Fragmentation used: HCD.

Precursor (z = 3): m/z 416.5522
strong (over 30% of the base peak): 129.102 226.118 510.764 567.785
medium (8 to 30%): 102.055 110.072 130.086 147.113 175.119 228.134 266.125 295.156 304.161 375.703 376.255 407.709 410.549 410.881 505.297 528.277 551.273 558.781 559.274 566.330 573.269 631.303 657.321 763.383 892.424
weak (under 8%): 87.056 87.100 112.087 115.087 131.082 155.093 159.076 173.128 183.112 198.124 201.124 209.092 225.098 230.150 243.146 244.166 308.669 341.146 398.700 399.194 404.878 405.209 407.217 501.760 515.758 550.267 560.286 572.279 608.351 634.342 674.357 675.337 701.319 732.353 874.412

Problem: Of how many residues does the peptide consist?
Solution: The peptide is 10 residues long.

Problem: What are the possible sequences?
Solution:
#1 LNKEEEETKK 0.90

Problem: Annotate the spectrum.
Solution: 87.056: imm(N), 102.055: imm(E), 129.102: y1-H2O, 130.086: y1-NH3, 147.113: y1, 228.134: b2, 230.150: int TK, 243.146: int NK, 308.669: y5-H2O^2, 376.255: y3, 410.549: precursor-H2O^3, 410.881: precursor-NH3^3, 501.760: y8-H2O^2, 505.297: y4, 510.764: y8^2, 551.273: b9^2, 558.781: y9-H2O^2, 559.274: y9-NH3^2, 567.785: y9^2, 634.342: y5, 763.383: y6, 874.412: y7-H2O, 892.424: y7

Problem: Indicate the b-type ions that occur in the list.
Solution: b2 and b9.

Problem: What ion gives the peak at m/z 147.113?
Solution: Ion: y1. m/z: 147.113. Corresponds to the last residue (K), charge 1+.

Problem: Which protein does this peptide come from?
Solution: E3 ubiquitin-protein ligase TRIM4 (TRIM4, Q9C037), residues 221 to 230.

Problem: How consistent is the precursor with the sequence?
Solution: The deviation from the calculated m/z of 416.5541 is -4.6 ppm.